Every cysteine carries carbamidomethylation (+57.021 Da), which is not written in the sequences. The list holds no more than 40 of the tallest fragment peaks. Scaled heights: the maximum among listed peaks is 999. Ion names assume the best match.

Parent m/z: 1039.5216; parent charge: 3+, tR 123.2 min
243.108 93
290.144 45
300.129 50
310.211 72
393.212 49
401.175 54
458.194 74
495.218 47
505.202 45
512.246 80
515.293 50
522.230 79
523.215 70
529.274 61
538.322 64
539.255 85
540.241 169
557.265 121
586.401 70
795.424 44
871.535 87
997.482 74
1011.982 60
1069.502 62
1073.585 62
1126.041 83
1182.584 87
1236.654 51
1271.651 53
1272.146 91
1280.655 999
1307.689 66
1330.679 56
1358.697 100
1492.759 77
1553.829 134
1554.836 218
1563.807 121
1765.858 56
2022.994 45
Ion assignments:
586.40	y5
871.54	y8
1073.59	y10
1236.65	y11
1307.69	y12
1492.76	y14
1563.81	y15
1765.86	y17
2022.99	y19
1011.98	y19 2+
1069.50	y20 2+
1126.04	y21 2+
1182.58	y22 2+
1280.66	y24 2+
1358.70	y26 2+
401.18	b4
458.19	b5
557.27	b6
1271.65	y24-H2O 2+
1272.15	y24-NH3 2+
539.26	b6-H2O
540.24	b6-NH3
529.27	a6
243.11	internal NQ
300.13	internal NQG
310.21	internal PVI
538.32	internal PVILD
Suggested sequence: ASNQGVPVILDEQSDAGQAYSDAVDRLLGK (99%)
Modified residues: none
Formula: C132H214N38O49
Theoretical neutral mass: 3115.5422 Da
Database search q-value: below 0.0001
From protein: Septum site-determining protein MinD (minD, Q9HYZ6)
Protein's organism: Pseudomonas aeruginosa
Stretches of unproven order: A1-Q4, P7-V8, E12-Q13, S14-D15, G17-Q18, S21-D22, A23-D25, R26-K30

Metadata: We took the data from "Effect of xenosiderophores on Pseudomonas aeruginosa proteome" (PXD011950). Origin (species): Pseudomonas aeruginosa PAO1. The sample: strain: PAO1; material: cell lysate; medium: iron-starvation medium. The sample was digested using trypsin. Analysis was carried out on Q Exactive.